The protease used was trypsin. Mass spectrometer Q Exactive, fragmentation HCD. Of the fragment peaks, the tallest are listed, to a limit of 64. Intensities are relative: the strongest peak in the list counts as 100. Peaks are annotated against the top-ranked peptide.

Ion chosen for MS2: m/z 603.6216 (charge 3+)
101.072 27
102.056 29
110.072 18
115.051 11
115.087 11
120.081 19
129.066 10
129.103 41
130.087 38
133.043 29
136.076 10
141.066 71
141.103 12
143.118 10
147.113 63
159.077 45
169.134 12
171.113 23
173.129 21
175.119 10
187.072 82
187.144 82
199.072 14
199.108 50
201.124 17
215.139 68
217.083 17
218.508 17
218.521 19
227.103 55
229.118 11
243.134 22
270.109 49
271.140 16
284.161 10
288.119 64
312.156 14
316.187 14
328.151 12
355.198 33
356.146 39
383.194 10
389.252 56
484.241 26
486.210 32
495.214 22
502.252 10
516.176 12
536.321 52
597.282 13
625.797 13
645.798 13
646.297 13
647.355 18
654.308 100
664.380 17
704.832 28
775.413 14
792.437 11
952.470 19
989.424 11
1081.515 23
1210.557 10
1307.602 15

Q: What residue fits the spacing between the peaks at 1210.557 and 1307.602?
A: The observed gap, 97.045, agrees with the residue mass of proline (P), 97.053.

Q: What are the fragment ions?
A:
mz,ion
147.113,y1 +K
389.252,y2 +K[+114.0429]
536.321,y3 +F
664.380,y4 +Q
792.437,y5 +Q
952.470,y6 +C[+57.0215]
1081.515,y7 +E
1210.557,y8 +E
1307.602,y9 +P
654.308,y9^2
704.832,y10^2 +T
187.072,b2 +AD
288.119,b3 +T
502.252,b5 +LT
129.103,y1-18
130.087,y1-17
647.355,y4-17
775.413,y5-17
645.798,y9-17^2
270.109,b3-18
383.194,b4-18
484.241,b5-18
159.077,a2
171.113,int. TP-28
187.144,int. TL-28
199.072,int. DT-18
199.108,int. TP
215.139,int. TL
217.083,int. DT
227.103,int. PE
316.187,int. TLT
328.151,int. TPE
356.146,int. PEE
516.176,int. PEEC[+57.0215]
101.072,Imm-Q
102.056,Imm-E
120.081,Imm-F
133.043,Imm-C(cam)
646.297,y9-17^2 isotope

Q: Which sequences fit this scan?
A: ADTLTPEEC[+57.0215]QQFK[+114.0429]K
Confidence in the match: very high, 99%

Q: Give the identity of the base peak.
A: At m/z 654.308 the ion is y9^2, which denotes the last 9 residues (PEECQQFKK), charge 2+.

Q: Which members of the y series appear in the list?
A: y1, y2, y3, y4, y5, y6, y7, y8, y9 and y10.